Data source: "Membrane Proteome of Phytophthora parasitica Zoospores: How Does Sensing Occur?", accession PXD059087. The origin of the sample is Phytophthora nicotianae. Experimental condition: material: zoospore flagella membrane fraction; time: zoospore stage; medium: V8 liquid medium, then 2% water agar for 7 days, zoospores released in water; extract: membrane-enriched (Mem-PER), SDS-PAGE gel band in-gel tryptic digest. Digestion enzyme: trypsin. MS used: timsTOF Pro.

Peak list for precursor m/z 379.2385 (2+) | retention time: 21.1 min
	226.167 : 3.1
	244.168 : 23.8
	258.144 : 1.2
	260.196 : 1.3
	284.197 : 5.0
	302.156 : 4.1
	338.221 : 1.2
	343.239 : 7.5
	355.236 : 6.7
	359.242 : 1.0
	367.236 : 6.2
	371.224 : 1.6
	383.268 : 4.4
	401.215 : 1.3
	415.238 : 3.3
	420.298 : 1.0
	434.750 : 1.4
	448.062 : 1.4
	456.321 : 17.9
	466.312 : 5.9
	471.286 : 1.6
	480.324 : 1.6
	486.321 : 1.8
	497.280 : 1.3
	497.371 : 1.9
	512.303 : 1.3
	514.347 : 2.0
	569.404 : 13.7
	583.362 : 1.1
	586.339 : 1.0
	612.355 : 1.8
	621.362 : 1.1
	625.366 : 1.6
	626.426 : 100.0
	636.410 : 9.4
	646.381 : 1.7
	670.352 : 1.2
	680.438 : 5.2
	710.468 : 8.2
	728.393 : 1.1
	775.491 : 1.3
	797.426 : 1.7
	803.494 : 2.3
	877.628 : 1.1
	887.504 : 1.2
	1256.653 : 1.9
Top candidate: MGLIVPK
Assignment confidence: 99%
Could also be: n/a
Molecular formula: C35H64N8O8S
Precursor error: +7.5 ppm
Intensity explained: 67%
Bonds covered: 5 of 6
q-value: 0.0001
Protein's organism: Phytophthora nicotianae
Peak assignments:
244.168  y2
284.197  internal-GLI
302.156  b3
343.239  y3
383.268  internal-GLIV
415.238  b4
456.321  y4
569.404  y5
626.426  y6